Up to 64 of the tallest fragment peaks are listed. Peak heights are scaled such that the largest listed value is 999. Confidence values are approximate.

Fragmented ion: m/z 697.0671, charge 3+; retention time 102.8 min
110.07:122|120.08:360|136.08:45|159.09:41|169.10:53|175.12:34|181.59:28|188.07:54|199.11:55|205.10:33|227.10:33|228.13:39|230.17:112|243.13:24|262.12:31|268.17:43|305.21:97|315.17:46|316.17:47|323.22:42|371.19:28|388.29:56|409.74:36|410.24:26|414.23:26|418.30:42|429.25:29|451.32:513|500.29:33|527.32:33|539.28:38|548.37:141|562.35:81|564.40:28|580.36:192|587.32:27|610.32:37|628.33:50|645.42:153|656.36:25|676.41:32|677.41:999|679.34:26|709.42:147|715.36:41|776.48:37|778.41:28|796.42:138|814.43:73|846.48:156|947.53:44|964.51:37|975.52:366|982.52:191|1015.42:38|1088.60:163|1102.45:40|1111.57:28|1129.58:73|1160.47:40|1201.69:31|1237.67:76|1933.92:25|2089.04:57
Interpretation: VSVQLEASPAFLAVPEK(+304.21)
Estimated probability: 0.99
Not ruled out: none close
Mods: a TMTpro tag on K17 | Calculated mass: 2088.1791 Da | Error: +0.2 ppm | Bonds covered: 10 of 16 | Protein: Alpha-2-macroglobulin (A2M, Q7SIH1) | Precursor neutral mass: 2088.179 Da
Explained peaks: 120.08 Imm-F, 169.10 b2-H2O, 199.11 internal PE-CO, 227.10 internal PE, 228.13 internal VQ, 243.13 internal LE, 268.17 b3-H2O, 305.21 whole tag, 315.17 internal SVQ, 316.17 internal PAF, 371.19 internal QLE, 414.23 b4, 429.25 internal PAFL, 451.32 y1, 500.29 internal PAFLA, 527.32 b5, 562.35 y2-H2O, 580.36 y2, 656.36 b6, 677.41 y3, 776.48 y4, 796.42 b8-H2O, 814.43 b8, 964.51 b10-H2O, 982.52 b10, 1111.57 b11-H2O, 1129.58 b11

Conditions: Taxon: Mus musculus. Sample conditions: material: chondrocytes; extract: total protein (unenriched); fraction: 03. Peptides were produced with trypsin as the protease. Run on Orbitrap Fusion Lumos.